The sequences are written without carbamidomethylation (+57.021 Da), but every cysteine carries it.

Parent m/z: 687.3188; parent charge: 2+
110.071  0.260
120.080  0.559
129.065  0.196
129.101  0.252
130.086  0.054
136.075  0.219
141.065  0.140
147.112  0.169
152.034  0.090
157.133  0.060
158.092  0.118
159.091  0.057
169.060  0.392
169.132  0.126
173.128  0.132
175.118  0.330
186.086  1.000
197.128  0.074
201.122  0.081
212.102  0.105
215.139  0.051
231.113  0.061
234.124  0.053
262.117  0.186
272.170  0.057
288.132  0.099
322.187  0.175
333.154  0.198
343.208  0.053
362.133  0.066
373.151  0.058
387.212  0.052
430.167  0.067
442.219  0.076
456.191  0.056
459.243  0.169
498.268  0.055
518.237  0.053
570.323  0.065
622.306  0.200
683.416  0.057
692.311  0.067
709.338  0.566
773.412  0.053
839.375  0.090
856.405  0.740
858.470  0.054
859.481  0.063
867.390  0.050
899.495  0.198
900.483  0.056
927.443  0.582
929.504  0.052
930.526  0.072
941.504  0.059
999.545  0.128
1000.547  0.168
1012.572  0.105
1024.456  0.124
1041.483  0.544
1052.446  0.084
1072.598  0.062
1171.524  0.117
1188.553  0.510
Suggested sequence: GQFNAFSYHFR
Assignment confidence: 0.90
Mods: none | Elemental formula: C65H84N18O16 | Calculated monoisotopic mass: 1372.6313 Da | Cleavages seen: 9 of 10 | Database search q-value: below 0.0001 | Organism: Homo sapiens
Identified fragments:
110.071  0.260 "Imm-H"
120.080  0.559 "Imm-F"
129.065  0.196 "?"
129.101  0.252 "?"
130.086  0.054 "?"
136.075  0.219 "Imm-Y"
141.065  0.140 "?"
147.112  0.169 "?"
152.034  0.090 "?"
157.133  0.060 "?"
158.092  0.118 "a2"
159.091  0.057 "?"
169.060  0.392 "b2-NH3"
169.132  0.126 "?"
173.128  0.132 "?"
175.118  0.330 "y1"
186.086  1.000 "b2"
197.128  0.074 "?"
201.122  0.081 "?"
212.102  0.105 "?"
215.139  0.051 "?"
231.113  0.061 "?"
234.124  0.053 "internal FN-CO"
262.117  0.186 "internal FN"
272.170  0.057 "?"
288.132  0.099 "?"
322.187  0.175 "y2"
333.154  0.198 "b3"
343.208  0.053 "?"
362.133  0.066 "?"
373.151  0.058 "?"
387.212  0.052 "?"
430.167  0.067 "b4-NH3"
442.219  0.076 "y3-NH3"
456.191  0.056 "?"
459.243  0.169 "y3"
498.268  0.055 "?"
518.237  0.053 "b5"
570.323  0.065 "?"
622.306  0.200 "y4"
683.416  0.057 "?"
692.311  0.067 "y5-NH3"
709.338  0.566 "y5"
773.412  0.053 "?"
839.375  0.090 "y6-NH3"
856.405  0.740 "y6"
858.470  0.054 "?"
859.481  0.063 "?"
867.390  0.050 "?"
899.495  0.198 "?"
900.483  0.056 "?"
927.443  0.582 "y7"
929.504  0.052 "?"
930.526  0.072 "?"
941.504  0.059 "?"
999.545  0.128 "?"
1000.547  0.168 "?"
1012.572  0.105 "?"
1024.456  0.124 "y8-NH3"
1041.483  0.544 "y8"
1052.446  0.084 "b9"
1072.598  0.062 "?"
1171.524  0.117 "y9-NH3"
1188.553  0.510 "y9"

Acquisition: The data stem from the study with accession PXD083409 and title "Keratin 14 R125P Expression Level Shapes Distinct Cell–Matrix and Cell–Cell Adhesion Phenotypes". The specimen is from Homo sapiens. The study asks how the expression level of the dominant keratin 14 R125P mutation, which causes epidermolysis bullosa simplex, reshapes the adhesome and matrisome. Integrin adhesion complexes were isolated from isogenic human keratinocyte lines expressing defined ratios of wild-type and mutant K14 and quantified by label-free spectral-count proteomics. Experimental condition: material: integrin adhesion complexes from keratinocytes; time: 72 h culture; extract: DTBP-crosslinked integrin adhesion complex isolation, in-gel trypsin digestion. Proteins were subjected to digestion with trypsin. Measurements were performed with Q Exactive HF as the instrument.